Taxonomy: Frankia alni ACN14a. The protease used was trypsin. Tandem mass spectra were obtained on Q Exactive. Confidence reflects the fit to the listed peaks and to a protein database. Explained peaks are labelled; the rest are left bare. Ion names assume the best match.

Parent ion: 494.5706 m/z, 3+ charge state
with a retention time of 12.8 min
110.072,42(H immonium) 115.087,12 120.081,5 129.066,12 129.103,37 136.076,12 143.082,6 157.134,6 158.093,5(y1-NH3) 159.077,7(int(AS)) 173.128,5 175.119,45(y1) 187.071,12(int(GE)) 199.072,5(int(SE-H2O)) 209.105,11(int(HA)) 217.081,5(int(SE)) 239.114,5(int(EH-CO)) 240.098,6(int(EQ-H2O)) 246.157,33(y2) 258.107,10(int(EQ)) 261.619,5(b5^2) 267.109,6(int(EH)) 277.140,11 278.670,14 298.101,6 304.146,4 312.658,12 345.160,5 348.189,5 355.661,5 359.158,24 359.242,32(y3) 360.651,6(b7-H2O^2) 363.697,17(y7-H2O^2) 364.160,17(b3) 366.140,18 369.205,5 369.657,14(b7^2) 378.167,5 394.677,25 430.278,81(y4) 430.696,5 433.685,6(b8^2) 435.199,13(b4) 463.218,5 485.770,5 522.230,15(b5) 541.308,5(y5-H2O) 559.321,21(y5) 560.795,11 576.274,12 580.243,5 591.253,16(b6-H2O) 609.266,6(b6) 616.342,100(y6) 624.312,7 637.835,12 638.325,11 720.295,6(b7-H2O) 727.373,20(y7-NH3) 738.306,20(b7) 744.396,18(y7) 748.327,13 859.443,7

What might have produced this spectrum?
{"PEHASSEQGEALAR": 0.99}

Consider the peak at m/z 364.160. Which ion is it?
It is b3 at m/z 364.160: the first 3 residues (PEH), charge 1+.